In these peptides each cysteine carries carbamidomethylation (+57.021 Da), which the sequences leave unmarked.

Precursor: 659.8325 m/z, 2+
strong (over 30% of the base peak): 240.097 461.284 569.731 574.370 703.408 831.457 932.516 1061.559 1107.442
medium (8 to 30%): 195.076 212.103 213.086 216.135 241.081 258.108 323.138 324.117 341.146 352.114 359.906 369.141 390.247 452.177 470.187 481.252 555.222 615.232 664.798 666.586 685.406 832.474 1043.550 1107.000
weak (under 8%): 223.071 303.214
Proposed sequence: EQETQELASKR 99%
Cleavages seen: 8 of 10
Protein match: Transcriptional regulator protein Pur-beta (PURB, Q96QR8)
Protein's organism: Homo sapiens
Annotation: y2 303.214; y3 390.247; y4 461.284; y5 574.370; y6 703.408; y7 831.457; y8 932.516; y9 1061.559; b2 258.108; y6-H2O 685.406; y9-H2O 1043.550; b2-H2O 240.097; b2-NH3 241.081; b3-H2O 369.141; b4-H2O 470.187; SK internal 216.135

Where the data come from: Derived from Homo sapiens. Recorded for this sample: strain: Jurkat Flp-In T-REx; material: GFP-trap immunoprecipitate from cell lysate. Digestion protease: trypsin. The data come from Q Exactive. Fragments with a clear isotope pattern were recalculated as singly charged ions.